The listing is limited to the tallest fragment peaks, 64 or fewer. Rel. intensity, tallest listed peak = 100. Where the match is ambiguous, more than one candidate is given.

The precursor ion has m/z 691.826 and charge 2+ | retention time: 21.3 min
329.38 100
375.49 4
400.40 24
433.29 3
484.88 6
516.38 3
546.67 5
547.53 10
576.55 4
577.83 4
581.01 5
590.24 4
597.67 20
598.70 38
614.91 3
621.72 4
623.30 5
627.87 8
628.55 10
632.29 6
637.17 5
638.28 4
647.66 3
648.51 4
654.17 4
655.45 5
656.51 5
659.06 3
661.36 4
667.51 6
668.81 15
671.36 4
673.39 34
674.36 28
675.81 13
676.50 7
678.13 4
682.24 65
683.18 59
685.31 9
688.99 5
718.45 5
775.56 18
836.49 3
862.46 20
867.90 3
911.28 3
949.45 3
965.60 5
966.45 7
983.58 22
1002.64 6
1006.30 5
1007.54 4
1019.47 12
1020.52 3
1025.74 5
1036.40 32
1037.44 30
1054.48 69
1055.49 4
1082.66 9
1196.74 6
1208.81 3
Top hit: SVNGYSGGNFAPGR
Estimated probability: 99%
Modified residues: none; Formula: C59H87N19O20; Theoretical neutral mass: 1381.6375 Da; Intensity explained: 42%; Cleavages seen: 11 of 13; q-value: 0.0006; Termini: one end was not made by the enzyme; Residues whose order the peaks leave open: S1-V2, P12-G13
Ions assigned: y3 at 329.38; b11 at 1054.48; y12++ at 598.70; y4 at 400.40; b10 at 983.58; y9 at 862.46; y8 at 775.56; y5 at 547.53; y11 at 1082.66; b10-NH3 at 966.45; y12 at 1196.74; y10 at 1025.74; b10-H2O at 965.60; y7 at 718.45; b11 13C at 1055.49; y6 at 661.36; b9 at 836.49; b13 at 1208.81

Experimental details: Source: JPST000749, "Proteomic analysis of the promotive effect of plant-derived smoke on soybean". Protein extraction and digestion followed by LC-MS/MS on an LTQ Orbitrap. Sample conditions: organism: Glycine max (soybean). Proteins were cut into peptides with trypsin. The peptides were measured on LTQ Orbitrap. Fragment tolerance: 0.5 m/z.